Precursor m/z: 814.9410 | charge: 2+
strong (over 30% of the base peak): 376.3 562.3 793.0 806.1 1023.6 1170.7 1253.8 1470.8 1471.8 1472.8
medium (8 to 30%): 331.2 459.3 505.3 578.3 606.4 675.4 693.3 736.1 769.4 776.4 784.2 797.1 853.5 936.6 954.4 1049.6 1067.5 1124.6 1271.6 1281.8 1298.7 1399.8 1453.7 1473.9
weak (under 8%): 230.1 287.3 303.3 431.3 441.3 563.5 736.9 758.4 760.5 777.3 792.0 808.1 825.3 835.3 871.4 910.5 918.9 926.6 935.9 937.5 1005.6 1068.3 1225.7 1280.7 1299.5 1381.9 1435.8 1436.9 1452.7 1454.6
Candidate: (tmt)-TQFSC(cam)TLGEK(tmt) (prob. 99%)
Mods: a TMT 6/10/11-plex tag on the N-terminus, carbamidomethylation on C5 and a TMT 6/10/11-plex tag on K10 | Formula: C65[13C]8H119N15[15N]2O22S | Calculated monoisotopic mass: 1627.8645 Da | Error: +1.8 ppm | Share of listed intensity explained: 57% | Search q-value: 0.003 | Protein's organism: Homo sapiens | Observed mass: 1627.867 Da | Termini: one end was not made by the enzyme
What each peak is:
303.3	a1
331.2	b1
376.3	y1
431.3	a2
441.3	b2-H2O
459.3	b2
505.3	y2
562.3	y3
563.5	y3 13C
578.3	a3
606.4	b3
675.4	b4-H2O or y4
693.3	b4
758.4	y5-H2O
776.4	y5
777.3	y5 13C
806.1	p-H2O++
825.3	a5
835.3	b5-H2O
853.5	b5
936.6	y6
954.4	b6
1005.6	y7-H2O
1023.6	y7
1049.6	b7-H2O
1067.5	b7
1068.3	b7 13C
1124.6	b8
1170.7	y8
1280.7	y9-H2O
1298.7	y9
1299.5	y9 13C

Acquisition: Source organism: Homo sapiens. The proteins were cleaved with trypsin. These are CID spectra acquired on Orbitrap Fusion. Expect fragment mass errors of up to 0.5 m/z.